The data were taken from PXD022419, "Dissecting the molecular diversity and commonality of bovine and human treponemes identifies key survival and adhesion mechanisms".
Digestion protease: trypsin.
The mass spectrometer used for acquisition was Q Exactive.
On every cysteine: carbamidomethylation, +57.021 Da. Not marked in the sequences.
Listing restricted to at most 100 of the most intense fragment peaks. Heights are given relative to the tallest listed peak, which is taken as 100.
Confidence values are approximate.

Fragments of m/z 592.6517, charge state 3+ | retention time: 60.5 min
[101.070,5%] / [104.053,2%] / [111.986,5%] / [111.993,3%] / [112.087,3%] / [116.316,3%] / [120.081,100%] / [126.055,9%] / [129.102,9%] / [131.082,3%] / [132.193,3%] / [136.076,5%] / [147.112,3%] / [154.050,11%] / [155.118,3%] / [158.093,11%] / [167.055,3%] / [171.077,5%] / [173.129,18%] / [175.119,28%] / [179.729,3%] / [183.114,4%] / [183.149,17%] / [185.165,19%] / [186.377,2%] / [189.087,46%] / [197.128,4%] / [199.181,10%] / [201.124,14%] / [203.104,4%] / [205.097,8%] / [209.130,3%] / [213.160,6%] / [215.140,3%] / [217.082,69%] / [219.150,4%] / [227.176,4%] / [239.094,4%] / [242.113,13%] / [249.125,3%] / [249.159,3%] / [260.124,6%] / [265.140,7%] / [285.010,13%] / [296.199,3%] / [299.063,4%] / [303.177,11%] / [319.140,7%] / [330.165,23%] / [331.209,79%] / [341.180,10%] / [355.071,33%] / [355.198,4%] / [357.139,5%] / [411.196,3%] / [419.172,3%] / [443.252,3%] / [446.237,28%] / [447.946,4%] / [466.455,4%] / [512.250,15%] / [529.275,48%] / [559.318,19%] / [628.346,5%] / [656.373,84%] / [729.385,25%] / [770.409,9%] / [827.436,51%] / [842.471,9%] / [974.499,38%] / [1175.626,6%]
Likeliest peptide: VLGEMGFTVITVPEQR
Posterior probability: 90%
Modifications: none
Elemental formula: C79H130N20O24S
Calculated mass: 1774.9288 Da
Precursor mass error: +2.5 ppm
Share of listed intensity explained: 28%
Backbone bonds with an ion: 7 of 15
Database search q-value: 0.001
Protein: Phosphohexose mutase (TPE_2214, S6A1H9)
Residues the ladder does not order: V1-L2, G3-V9, P13-E14
Annotation: 101.070 (immonium Q), 104.053 (immonium M), 112.087 (immonium R-NH3), 120.081 (immonium F), 158.093 (y1-NH3), 175.119 (y1), 185.165 (a2), 213.160 (b2), 265.140 (y4²⁺), 303.177 (y2), 512.250 (b5-H2O), 529.275 (y4), 628.346 (y5), 729.385 (y6), 842.471 (y7)
Likely also present: SEILSATVFGNPIDGVR (3+, m/z 592.32): 217.082 (b2), 330.165 (b3), 331.209 (y3), 443.252 (b4), 446.237 (y4), 559.318 (y5), 656.373 (y6), 827.436 (y8), 974.499 (y9)